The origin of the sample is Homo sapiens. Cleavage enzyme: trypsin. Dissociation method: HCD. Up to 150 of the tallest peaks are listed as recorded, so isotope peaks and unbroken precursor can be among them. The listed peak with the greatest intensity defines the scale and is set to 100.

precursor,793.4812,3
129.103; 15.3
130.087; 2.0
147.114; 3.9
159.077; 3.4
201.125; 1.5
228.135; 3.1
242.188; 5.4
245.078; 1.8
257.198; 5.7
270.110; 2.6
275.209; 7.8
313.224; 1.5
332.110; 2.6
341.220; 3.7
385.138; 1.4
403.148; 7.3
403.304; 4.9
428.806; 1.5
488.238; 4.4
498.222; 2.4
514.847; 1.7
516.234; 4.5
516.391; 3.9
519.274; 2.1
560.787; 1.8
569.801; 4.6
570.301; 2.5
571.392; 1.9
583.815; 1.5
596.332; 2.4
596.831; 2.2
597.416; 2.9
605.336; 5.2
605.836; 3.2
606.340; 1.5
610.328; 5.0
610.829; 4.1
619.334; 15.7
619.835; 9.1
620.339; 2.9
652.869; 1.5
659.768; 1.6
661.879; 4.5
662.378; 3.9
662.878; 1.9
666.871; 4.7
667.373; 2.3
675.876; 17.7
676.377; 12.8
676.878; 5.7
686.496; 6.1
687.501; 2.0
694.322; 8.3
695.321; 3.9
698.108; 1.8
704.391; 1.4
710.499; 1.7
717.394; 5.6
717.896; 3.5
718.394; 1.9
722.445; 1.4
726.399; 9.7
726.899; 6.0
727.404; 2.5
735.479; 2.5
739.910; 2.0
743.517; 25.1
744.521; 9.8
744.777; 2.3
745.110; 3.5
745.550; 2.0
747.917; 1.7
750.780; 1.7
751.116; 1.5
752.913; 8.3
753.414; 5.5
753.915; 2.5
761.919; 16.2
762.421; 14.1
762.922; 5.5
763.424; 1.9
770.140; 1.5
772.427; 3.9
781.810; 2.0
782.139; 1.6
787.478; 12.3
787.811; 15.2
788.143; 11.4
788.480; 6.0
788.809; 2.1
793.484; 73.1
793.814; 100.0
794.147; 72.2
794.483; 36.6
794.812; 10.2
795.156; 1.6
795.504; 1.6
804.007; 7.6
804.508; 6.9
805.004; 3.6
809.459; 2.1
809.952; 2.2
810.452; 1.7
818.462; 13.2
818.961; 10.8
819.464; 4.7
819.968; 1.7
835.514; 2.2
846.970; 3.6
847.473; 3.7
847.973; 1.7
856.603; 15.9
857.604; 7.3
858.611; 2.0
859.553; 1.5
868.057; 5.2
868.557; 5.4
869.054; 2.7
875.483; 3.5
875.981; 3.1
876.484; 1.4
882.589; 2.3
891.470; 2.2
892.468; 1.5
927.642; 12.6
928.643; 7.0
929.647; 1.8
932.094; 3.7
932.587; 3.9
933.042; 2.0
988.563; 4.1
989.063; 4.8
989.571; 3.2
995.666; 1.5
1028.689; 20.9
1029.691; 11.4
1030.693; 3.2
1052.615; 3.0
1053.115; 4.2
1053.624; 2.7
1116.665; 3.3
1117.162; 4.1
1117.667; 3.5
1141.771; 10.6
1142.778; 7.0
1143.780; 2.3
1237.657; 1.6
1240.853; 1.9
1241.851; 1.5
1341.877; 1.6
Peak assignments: y1-H2O 129.103; y1-NH3 130.087; y1 147.114; b2 159.077; int(TV) 201.125; int(LGG) 228.135; int(LK) 242.188; int(ED) 245.078; y2-H2O 257.198; b3-H2O 270.110; y2 275.209; int(SED) 332.110; int(LGGI) 341.220; b4-H2O 385.138; b4 403.148; y3 403.304; y8++ 428.806; a5 488.238; b5-H2O 498.222; y10++ 514.847; b5 516.234; y4 516.391; b10++ 519.274; b11++ 569.801; b11++ isotope 570.301; y11++ 571.392; b12-H2O++ 610.328; b12-H2O++ isotope 610.829; b12++ 619.334; b12++ isotope 619.835; b12++ 2nd isotope 620.339; b13-H2O++ 666.871; b13-H2O++ isotope 667.373; b13++ 675.876; b13++ isotope 676.377; b13++ 2nd isotope 676.878; y6 686.496; y6 isotope 687.501; b14-H2O++ 717.394; b14-H2O++ isotope 717.896; b14-H2O++ 2nd isotope 718.394; b14++ 726.399; b14++ isotope 726.899; b14++ 2nd isotope 727.404; y15++ 735.479; y7 743.517; y7 isotope 744.521; b15-H2O++ 752.913; b15-H2O++ isotope 753.414; b15-H2O++ 2nd isotope 753.915; b15++ 761.919; b15++ isotope 762.421; b15++ 2nd isotope 762.922; b15++ 3rd isotope 763.424; b7 772.427; precursor-H2O+++ 787.478; precursor-H2O+++ isotope 787.811; precursor-H2O+++ 2nd isotope 788.143; precursor-H2O+++ 3rd isotope 788.480; precursor+++ 793.484; precursor+++ isotope 793.814; precursor+++ 2nd isotope 794.147; precursor+++ 3rd isotope 794.483; y16++ 804.007; y16++ isotope 804.508; y16++ 2nd isotope 805.004; b16-H2O++ 809.459; b16++ 818.462; b16++ isotope 818.961; b16++ 2nd isotope 819.464; b16++ 3rd isotope 819.968; b17++ 846.970; b17++ isotope 847.473; b17++ 2nd isotope 847.973; y8 856.603; y8 isotope 857.604; y8 2nd isotope 858.611; y17++ 868.057; y17++ isotope 868.557; y17++ 2nd isotope 869.054; b18++ 875.483; b18++ isotope 875.981; b18++ 2nd isotope 876.484; b8-H2O 891.470; b8-H2O isotope 892.468; y9 927.642; y9 isotope 928.643; y9 2nd isotope 929.647; b20++ 988.563; b20++ isotope 989.063; b20++ 2nd isotope 989.571; y10 1028.689; y10 isotope 1029.691; y10 2nd isotope 1030.693; b21++ 1052.615; b21++ isotope 1053.115; b21++ 2nd isotope 1053.624; b22++ 1116.665; b22++ isotope 1117.162; b22++ 2nd isotope 1117.667; y11 1141.771; y11 isotope 1142.778; y11 2nd isotope 1143.780; b12 1237.657; y12 1240.853; y12 isotope 1241.851
Proposed peptide: ASEDLKKHGATVLTALGGILKKK
Reliability: 99%
Lower-ranked matches: none close
Modified residues: none
Mass error: +6.8 ppm
Share of listed intensity explained: 89%
Bonds covered: 19 of 22
Protein: Myoglobin (MB, P02144)
Organism: Homo sapiens
Stretches of unproven order: A1-S2, E3-D4, G9-A10